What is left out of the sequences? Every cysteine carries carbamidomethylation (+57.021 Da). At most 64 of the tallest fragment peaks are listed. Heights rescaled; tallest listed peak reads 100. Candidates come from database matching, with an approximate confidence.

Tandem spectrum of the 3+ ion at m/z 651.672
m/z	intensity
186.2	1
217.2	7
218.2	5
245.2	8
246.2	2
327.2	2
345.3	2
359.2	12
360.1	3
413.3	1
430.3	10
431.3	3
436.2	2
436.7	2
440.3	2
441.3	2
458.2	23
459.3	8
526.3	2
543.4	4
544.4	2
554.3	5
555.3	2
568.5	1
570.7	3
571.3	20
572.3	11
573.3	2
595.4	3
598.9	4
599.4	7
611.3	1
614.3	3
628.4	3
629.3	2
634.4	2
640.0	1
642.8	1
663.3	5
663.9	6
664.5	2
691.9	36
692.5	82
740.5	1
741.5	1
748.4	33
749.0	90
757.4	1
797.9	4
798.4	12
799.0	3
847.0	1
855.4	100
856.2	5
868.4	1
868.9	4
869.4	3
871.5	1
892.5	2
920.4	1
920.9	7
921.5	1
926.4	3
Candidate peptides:
  IMNVIGEPIDERGPVDAK (firm, 99%)
Source protein: ATP synthase subunit beta (AB1Y20_021215, A0AB34JI36)
Residues: 120-137
Taxon: Prymnesium parvum
Ion assignments:
b2: 245.2
b3: 359.2
b3 M+1: 360.1
a4: 430.3
y8 2+: 436.2
b4-H2O: 440.3
b4: 458.2
b4 M+1: 459.3
a5: 543.4
b5-NH3: 554.3
b5-NH3 M+1: 555.3
b5: 571.3
y11 2+: 598.9
b6: 628.4
y12 2+: 663.3
y13 2+: 691.9
y14 2+: 748.4
y15 2+: 798.4
y16 2+: 855.4

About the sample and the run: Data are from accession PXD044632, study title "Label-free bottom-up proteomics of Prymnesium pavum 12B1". Derived from Prymnesium parvum. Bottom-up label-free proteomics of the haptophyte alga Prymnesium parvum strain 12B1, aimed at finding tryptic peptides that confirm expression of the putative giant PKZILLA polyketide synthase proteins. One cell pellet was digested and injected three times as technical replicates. Conditions of this sample: strain: 12B1; material: lyophilized cell pellet; extract: tryptic peptides (urea/SDS lysate). The peptides result from digestion with trypsin. These are CID spectra acquired on Orbitrap Fusion. MS2 resolution: low (0.5 m/z tolerance).